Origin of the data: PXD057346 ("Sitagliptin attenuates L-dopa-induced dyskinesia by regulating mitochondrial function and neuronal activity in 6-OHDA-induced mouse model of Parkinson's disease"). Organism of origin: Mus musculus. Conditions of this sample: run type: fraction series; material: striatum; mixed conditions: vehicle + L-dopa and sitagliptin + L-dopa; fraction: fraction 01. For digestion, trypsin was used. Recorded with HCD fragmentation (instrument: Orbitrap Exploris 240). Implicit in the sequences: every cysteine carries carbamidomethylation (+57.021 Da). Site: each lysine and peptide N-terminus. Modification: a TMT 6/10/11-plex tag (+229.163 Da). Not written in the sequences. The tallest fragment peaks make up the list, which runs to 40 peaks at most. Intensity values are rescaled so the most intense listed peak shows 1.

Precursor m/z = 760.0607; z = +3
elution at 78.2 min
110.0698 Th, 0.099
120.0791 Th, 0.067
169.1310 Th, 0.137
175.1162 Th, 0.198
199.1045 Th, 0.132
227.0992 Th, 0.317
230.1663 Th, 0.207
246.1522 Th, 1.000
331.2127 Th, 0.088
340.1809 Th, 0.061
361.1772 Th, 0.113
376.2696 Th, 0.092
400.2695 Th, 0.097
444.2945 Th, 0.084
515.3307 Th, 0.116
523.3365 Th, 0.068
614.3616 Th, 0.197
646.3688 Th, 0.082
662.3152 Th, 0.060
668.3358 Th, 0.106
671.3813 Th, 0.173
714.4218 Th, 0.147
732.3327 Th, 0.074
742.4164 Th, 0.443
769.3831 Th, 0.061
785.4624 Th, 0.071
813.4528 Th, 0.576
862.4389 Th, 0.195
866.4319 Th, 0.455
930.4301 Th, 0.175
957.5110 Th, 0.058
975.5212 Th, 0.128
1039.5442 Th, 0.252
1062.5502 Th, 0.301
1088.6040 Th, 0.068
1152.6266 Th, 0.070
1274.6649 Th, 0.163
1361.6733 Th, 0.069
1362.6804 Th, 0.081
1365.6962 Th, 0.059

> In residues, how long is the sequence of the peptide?
Peptide length = 22 residues.

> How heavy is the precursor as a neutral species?
The expression (m/z − 1.00728) × 3 evaluates to 2277.160 Da.

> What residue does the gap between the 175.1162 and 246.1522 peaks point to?
The peaks are 71.0360 apart, matching alanine (A) with residue mass 71.0371.

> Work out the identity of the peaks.
- 175.12: y1
- 199.10: int. PT
- 227.10: int. PE
- 230.17: tag ion
- 246.15: y2
- 340.18: int. PEL
- 400.27: b2
- 614.36: b4
- 668.34: y8-CH4SO
- 671.38: b5
- 714.42: a6
- 732.33: y8
- 742.42: b6
- 769.38: y9-CH4SO
- 785.46: a7
- 813.45: b7
- 866.43: y10-CH4SO
- 930.43: y10
- 1039.54: b9
- 1062.55: y12-CH4SO
- 1152.63: b10

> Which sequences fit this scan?
GIVN(deam)GAAPELPVPTGGPM(ox)AGAR
Conf.: good, 95%

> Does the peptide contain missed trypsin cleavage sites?
There are none.

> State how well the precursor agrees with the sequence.
Theoretical m/z 760.0736; mass error -17.0 ppm.